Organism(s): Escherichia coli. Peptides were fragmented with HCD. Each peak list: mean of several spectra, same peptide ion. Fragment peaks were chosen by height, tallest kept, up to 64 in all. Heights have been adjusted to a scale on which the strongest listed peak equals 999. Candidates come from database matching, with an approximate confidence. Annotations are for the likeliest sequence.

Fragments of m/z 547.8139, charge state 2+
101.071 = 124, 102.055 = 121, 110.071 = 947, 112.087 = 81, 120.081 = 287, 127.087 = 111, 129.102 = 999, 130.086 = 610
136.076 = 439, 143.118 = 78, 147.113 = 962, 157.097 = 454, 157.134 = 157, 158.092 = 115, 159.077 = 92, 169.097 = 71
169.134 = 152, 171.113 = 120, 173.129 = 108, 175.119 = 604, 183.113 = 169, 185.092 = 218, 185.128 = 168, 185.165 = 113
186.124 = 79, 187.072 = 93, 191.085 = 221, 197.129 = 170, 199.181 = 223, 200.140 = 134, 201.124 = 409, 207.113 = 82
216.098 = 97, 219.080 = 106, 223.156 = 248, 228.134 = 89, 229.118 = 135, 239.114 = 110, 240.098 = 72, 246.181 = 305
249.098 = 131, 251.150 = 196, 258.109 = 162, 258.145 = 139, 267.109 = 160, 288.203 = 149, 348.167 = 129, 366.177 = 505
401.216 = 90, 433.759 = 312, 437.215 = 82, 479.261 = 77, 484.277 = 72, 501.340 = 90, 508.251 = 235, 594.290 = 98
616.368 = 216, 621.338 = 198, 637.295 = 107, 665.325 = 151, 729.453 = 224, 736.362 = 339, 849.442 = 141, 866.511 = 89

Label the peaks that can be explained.
147.113 (y1 +K), 246.181 (y2 +V), 501.340 (y5 +AAL), 616.368 (y6 +D), 729.453 (y7 +I), 866.511 (y8 +H), 433.759 (y8^2), 229.118 (b2 +VE), 366.177 (b3 +H), 479.261 (b4 +I), 594.290 (b5 +D), 665.325 (b6 +A), 736.362 (b7 +A), 849.442 (b8 +L), 129.102 (y1-H2O), 130.086 (y1-NH3), 348.167 (b3-H2O), 201.124 (a2), 157.134 (AL-CO internal), 159.077 (DA-CO internal), 185.128 (AL internal), 187.072 (DA internal), 223.156 (HI-CO internal), 239.114 (EH-CO internal), 249.098 (EH-H2O internal), 251.150 (HI internal), 258.109 (DAA internal), 267.109 (EH internal), 437.215 (HIDA internal), 102.055 (imm. E), 110.071 (imm. H)

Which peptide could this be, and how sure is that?
1. VEHIDAALVK - 99%